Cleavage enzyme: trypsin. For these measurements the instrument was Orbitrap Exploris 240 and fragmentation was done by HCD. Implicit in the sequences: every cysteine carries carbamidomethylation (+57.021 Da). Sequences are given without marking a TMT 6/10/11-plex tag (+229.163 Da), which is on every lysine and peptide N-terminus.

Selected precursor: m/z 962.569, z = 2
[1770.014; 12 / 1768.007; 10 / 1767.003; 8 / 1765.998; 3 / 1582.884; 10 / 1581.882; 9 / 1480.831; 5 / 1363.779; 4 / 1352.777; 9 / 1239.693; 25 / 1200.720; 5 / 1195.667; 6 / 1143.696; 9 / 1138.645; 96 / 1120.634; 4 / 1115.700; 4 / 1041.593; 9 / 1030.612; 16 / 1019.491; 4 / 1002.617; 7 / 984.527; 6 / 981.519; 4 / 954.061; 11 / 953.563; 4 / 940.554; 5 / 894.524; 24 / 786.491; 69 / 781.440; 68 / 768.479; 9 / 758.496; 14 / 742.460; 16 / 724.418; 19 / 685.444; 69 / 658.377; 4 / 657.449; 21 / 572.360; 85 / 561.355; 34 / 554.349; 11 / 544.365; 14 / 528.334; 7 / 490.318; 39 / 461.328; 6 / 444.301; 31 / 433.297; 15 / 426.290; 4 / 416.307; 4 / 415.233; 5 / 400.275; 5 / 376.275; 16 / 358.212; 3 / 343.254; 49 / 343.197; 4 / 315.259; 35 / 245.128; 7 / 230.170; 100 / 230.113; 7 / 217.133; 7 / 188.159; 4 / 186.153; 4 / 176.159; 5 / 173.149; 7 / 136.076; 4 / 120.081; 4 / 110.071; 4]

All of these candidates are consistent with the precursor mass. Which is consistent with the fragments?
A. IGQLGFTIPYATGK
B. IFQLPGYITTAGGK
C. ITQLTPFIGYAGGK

Answer: C, ITQLTPFIGYAGGK. The matched b and y ions number 6 for A, 7 for B and 22 for C.

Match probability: 99%
Matched peaks: 376.275 is y1, 433.297 is y2, 490.318 is y3, 561.355 is y4, 724.418 is y5, 781.440 is y6, 894.524 is y7, 1041.593 is y8, 1138.645 is y9, 1239.693 is y10, 1352.777 is y11, 1480.831 is y12, 1581.882 is y13, 343.254 is b1, 444.301 is b2, 572.360 is b3, 685.444 is b4, 786.491 is b5, 1030.612 is b7, 1143.696 is b8, 1200.720 is b9, 1363.779 is b10, 426.290 is b2-H2O, 554.349 is b3-H2O, 768.479 is b5-H2O, 315.259 is a1, 416.307 is a2, 544.365 is a3, 657.449 is a4, 758.496 is a5, 1002.617 is a7, 1115.700 is a8, 953.563 is prec-H2O++, 954.061 is prec-NH3++, 217.133 is internal PF-CO, 230.113 is internal TQ, 245.128 is internal PF, 343.197 is internal TQL, 358.212 is internal PFI, 415.233 is internal PFIG, 120.081 is immonium F, 136.076 is immonium Y, 230.170 is intact tag, 1582.884 is y13 iso1